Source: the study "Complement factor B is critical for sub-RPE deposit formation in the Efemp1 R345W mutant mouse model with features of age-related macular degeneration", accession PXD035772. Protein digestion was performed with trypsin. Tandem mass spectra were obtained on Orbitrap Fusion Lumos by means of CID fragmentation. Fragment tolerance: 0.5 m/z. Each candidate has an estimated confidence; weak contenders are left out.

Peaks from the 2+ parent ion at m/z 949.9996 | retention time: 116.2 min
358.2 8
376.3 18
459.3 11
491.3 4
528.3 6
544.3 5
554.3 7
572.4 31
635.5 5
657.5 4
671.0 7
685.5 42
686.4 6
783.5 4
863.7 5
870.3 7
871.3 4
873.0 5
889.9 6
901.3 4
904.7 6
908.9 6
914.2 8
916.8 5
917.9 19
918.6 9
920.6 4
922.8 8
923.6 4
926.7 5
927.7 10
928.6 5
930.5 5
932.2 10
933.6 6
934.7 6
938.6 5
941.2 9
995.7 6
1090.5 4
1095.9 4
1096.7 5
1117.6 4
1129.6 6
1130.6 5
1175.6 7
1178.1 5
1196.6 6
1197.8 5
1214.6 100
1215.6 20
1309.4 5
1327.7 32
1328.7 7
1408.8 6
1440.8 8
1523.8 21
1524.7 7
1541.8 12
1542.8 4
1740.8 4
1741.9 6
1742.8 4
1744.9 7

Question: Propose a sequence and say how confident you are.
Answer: (tmt)-QTILPSC(cam)SYEDK(tmt) (confidence 99%)

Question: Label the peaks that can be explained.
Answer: 1214.6 (y8), 685.5 (b4), 1327.7 (y9), 572.4 (b3), 1523.8 (b11), 1215.6 (y8 13C), 376.3 (y1), 1541.8 (y11), 459.3 (b2), 941.2 (prec-H2O²⁺), 1440.8 (y10), 358.2 (b1), 1328.7 (y9 13C), 554.3 (b3-H2O), 686.4 (b4 13C), 1196.6 (y8-H2O), 1408.8 (b10), 544.3 (a3), 1542.8 (y11 13C), 783.5 (y4), 1117.6 (y7), 491.3 (y2), 657.5 (a4)

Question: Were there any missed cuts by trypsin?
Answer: Zero missed sites.

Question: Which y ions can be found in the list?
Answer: y1, y2, y4, y7, y8, y9, y10 and y11.

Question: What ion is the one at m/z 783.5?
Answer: Ion: y4. m/z: 783.5. Corresponds to the last 4 residues (YEDK), charge 1+.